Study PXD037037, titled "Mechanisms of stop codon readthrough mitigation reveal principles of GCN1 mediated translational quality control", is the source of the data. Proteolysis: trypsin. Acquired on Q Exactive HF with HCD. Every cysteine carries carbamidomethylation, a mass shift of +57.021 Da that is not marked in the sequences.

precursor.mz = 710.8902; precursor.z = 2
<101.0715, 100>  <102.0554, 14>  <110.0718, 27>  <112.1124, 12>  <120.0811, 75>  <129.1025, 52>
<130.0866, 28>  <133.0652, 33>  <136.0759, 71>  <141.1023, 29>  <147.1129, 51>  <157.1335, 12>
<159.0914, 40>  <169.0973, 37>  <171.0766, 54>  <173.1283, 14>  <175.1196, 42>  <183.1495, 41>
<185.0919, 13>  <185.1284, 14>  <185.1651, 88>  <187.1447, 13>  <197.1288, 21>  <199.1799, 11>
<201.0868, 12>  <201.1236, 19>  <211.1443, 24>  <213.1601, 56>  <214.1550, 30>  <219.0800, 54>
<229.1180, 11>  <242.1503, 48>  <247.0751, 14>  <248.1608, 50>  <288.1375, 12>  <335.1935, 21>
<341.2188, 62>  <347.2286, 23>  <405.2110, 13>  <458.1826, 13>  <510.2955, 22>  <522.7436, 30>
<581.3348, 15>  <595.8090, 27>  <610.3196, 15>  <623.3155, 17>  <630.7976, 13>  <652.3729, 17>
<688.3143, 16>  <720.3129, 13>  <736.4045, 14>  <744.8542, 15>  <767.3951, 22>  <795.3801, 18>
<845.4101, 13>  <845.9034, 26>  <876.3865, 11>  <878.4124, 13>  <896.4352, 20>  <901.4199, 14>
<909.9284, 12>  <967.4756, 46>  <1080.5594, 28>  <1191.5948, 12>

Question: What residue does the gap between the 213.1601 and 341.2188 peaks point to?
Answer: Between the peaks lies a gap of 128.0587, matching glutamine (Q), for which the residue mass is 128.0586.

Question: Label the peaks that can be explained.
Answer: 147.1129: y1, 248.1608: y2, 347.2286: y3, 510.2955: y4, 581.3348: y5, 652.3729: y6, 767.3951: y7, 896.4352: y8, 967.4756: y9, 1080.5594: y10, 213.1601: b2, 341.2188: b3, 129.1025: y1-H2O, 130.0866: y1-NH3, 1191.5948: y11-NH3, 595.8090: y11-H2O^2+, 185.1651: a2, 405.2110: internal AAYV, 101.0715: imm Q, 102.0554: imm E, 136.0759: imm Y

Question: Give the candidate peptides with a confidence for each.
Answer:
1. VLQLAEDAAYVTK	0.99

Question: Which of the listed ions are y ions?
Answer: y1, y2, y3, y4, y5, y6, y7, y8, y9 and y10.